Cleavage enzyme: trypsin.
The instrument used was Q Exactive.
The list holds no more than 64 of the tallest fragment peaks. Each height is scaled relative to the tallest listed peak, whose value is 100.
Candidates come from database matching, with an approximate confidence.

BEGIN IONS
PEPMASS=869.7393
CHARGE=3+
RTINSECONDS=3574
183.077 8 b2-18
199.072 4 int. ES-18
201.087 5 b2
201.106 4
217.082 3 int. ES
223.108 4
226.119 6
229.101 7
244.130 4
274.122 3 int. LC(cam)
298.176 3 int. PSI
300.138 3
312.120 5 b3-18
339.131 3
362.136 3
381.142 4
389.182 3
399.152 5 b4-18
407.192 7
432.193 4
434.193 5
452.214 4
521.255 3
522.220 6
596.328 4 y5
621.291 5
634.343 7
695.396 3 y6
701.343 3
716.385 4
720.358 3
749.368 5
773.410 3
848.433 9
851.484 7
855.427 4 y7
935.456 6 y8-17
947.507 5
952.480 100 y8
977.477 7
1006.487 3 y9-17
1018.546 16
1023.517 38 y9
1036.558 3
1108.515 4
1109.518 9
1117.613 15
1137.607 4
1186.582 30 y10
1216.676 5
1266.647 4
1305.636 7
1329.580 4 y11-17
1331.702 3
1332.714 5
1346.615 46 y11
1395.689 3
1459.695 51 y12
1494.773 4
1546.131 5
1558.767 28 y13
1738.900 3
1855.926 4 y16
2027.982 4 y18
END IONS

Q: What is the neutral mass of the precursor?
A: 2606.196 Da = 3 × (m/z − 1.00728).

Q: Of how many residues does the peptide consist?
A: Residues: 23.

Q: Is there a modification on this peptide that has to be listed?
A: Yes, it bears carbamidomethylation on C13 and carbamidomethylation on C17.

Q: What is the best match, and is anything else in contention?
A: EAESYDGPSIVLC(cam)YAPC(cam)VNHGLR (99%)
Probably mixed in: DKYDVVAVVDLSTDAK (2+, m/z 869.45): b2 244.130, b3 407.192, y5 521.255, b4 522.220, b5 621.291, y6 634.343, b6 720.358, y7 749.368, y8 848.433, y9 947.507, y10 1018.546, y11 1117.613, y12 1216.676, y13 1331.702, y14 1494.773